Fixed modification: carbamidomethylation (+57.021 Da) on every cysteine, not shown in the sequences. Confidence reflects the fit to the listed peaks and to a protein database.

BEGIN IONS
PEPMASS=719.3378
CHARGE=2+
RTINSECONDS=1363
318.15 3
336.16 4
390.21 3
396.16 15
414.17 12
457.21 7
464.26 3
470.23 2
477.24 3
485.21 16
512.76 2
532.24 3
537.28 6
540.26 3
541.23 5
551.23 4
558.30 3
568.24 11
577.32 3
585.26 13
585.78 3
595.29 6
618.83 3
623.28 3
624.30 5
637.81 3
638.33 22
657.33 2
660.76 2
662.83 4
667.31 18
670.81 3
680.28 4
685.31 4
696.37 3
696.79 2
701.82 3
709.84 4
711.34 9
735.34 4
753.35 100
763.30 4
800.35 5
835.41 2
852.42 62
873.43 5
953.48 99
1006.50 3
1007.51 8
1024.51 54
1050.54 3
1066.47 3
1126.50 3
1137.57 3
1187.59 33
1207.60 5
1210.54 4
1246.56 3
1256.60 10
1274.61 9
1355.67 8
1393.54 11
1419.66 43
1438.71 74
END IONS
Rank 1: YSYATVDTFNTR
Assignment confidence: high, 99%
Elemental formula: C64H92N16O22 | Monoisotopic mass: 1436.6572 Da | Share of listed intensity explained: 64% | Cleavages seen: 9 of 11 | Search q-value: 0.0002 | Neutral mass: 1436.661 Da | Peptide ends: one end was not made by the enzyme
Peak identities:
- y3, 390.21
- y4, 537.28
- y5, 638.33
- y6, 753.35
- y7, 852.42
- y8, 953.48
- y8^2+, 477.24
- y9, 1024.51
- y9^2+, 512.76
- y10, 1187.59
- y11, 1274.61
- y11^2+, 637.81
- b3, 414.17
- b4, 485.21
- b7, 800.35
- y6-H2O, 735.34
- y7-NH3, 835.41
- y9-H2O, 1006.50
- y10-NH3^2+, 585.78
- y11-H2O, 1256.60
- b3-H2O, 396.16
- b5-H2O, 568.24
- b6-H2O, 667.31
- internal-YAT-H2O, 318.15
- internal-YAT, 336.16

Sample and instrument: Organism: Phytophthora nicotianae. The digesting enzyme was trypsin. Note that the instrument was timsTOF Pro.